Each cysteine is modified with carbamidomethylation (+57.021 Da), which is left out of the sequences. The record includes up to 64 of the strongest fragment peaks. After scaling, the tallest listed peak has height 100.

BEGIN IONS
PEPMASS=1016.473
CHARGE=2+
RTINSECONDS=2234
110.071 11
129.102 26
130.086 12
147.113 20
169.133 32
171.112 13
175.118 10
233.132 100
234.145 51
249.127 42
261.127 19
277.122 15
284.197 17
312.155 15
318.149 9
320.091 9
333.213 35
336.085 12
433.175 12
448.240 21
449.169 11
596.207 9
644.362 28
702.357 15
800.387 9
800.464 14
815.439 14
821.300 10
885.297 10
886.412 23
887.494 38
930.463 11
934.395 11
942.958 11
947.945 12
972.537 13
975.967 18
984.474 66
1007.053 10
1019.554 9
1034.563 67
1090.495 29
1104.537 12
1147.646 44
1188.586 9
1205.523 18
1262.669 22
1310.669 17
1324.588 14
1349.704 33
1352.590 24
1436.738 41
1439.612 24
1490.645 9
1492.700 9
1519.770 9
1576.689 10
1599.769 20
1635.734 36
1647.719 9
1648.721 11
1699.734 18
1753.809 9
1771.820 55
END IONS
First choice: M(+15.99)IGDM(+31.99)SSDIFSRPVDVSK, probability 0.90
Modified residues: oxidation on M1 and dioxidation on M5
Bonds covered: 16 of 17
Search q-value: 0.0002
Precursor neutral mass: 2030.931 Da
Ion assignments: {"129.102": "y1-H2O", "130.086": "y1-NH3", "147.113": "y1", "171.112": "internal IG", "233.132": "a2", "234.145": "y2", "261.127": "b2", "312.155": "internal PVD", "318.149": "b3", "333.213": "y3", "336.085": "internal GDM(+31.99)", "433.175": "b4", "448.240": "y4", "449.169": "internal IGDM(+31.99)", "596.207": "b5", "644.362": "y6", "800.387": "y14++", "800.464": "y7", "821.300": "b8-CH4SO", "885.297": "b8", "886.412": "y16++", "887.494": "y8", "942.958": "y17++", "984.474": "p-CH4SO++", "1034.563": "y9", "1147.646": "y10", "1262.669": "y11", "1324.588": "b12-CH4SO", "1349.704": "y12", "1436.738": "y13", "1599.769": "y14", "1635.734": "b15-CH4SO", "1699.734": "b15", "1753.809": "y16-H2O", "1771.820": "y16"}

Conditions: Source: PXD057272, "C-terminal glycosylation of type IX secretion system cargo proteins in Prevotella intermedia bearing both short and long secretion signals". The material is from Prevotella intermedia ATCC 25611 = DSM 20706. Sample conditions: strain: ATCC 25611; medium: brain-heart infusion and tryptic soy broth with hemin, vitamin K and cysteine; time: 24 h growth. The digest was prepared with trypsin. Instrument = Orbitrap Fusion Lumos.